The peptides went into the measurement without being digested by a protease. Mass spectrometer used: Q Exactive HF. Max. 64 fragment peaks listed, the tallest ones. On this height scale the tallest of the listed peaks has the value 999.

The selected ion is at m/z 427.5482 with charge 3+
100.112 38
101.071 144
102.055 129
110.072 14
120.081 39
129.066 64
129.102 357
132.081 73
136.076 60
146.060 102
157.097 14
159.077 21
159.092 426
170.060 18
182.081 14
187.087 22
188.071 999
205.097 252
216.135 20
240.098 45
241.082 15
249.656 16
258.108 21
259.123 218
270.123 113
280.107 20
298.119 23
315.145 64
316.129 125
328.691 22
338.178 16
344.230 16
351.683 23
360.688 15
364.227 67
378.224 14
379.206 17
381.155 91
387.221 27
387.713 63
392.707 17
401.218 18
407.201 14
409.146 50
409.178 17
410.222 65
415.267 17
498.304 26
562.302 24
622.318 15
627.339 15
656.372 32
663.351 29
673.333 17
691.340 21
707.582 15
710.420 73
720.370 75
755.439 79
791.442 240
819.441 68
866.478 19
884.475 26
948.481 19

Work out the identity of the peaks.
| m/z | ion |
|---|---|
| 205.097 | y1 |
| 216.135 | b2 |
| 344.230 | b3 |
| 415.267 | b4 |
| 562.302 | b5 |
| 663.351 | b6 |
| 720.370 | b7 |
| 360.688 | b7(2+) |
| 819.441 | b8 |
| 410.222 | b8(2+) |
| 948.481 | b9 |
| 187.087 | y1-H2O |
| 315.145 | y2-H2O |
| 316.129 | y2-NH3 |
| 498.304 | b5-CH4SO |
| 656.372 | b7-CH4SO |
| 351.683 | b7-H2O(2+) |
| 755.439 | b8-CH4SO |
| 401.218 | b8-H2O(2+) |
| 791.442 | a8 |
| 101.071 | immonium Q |
| 102.055 | immonium E |
| 159.092 | immonium W |

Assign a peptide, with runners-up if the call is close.
KSKAM[Oxidation]TGVEQW [0.99]

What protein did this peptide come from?
T-complex protein 1 subunit gamma (CCT3, P49368), residues 425 to 435.

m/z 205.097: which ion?
m/z 205.097 is assigned as y1, that is, the last residue (W), charge 1+.

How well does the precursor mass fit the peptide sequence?
A theoretical m/z of 427.5483 puts the error at -0.2 ppm.

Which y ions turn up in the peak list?
y1.